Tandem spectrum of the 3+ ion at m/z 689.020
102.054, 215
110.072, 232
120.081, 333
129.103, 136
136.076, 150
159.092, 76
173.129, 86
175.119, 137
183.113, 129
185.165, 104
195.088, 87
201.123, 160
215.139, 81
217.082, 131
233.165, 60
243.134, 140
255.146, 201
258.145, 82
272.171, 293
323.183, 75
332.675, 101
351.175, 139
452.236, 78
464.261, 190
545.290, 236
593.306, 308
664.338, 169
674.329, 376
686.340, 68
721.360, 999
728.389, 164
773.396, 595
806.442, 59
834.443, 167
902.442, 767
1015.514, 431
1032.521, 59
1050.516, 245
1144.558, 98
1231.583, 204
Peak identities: y1 +R (175.119), y2 +P (272.171), y4 +C(+57.02)L (545.290), y5 +E (674.329), y6 +V (773.396), y7 +E (902.442), y8 +I (1015.514), y9 +E (1144.558), y10 +S (1231.583), b2 +HG (195.088), b4 +GV (351.175), b5 +L (464.261), b6 +E (593.306), b7 +A (664.338), b7 2+ (332.675), b8 +G (721.360), b9 +I (834.443), b11 +SE (1050.516), y2-NH3 (255.146), b10-H2O 2+ (452.236), b11-H2O (1032.521), a4 (323.183), int. IS-CO (173.129), int. IS-H2O (183.113), int. IS (201.123), int. LE-CO (215.139), int. SE (217.082), int. LE (243.134), int. GIS (258.145), immonium E (102.054), immonium H (110.072)
Ranking:
1) HGGVLEAGISEIEVEC(+57.02)LPR, probability 99%
Mods: carbamidomethylation on C16; Calculated mass: 2064.0310 Da; Bond coverage: 15 of 18; Protein: Large ribosomal subunit protein bL25 (rplY, S6A8L3); Protein positions: 114-132

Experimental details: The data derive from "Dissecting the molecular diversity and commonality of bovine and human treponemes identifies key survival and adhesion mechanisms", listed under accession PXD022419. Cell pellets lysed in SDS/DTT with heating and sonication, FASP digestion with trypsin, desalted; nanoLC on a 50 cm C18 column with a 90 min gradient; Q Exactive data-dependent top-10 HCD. Sample conditions: organism: Treponema pedis; material: cell pellet. Protease for the digest: trypsin. The instrument in this experiment was Q Exactive.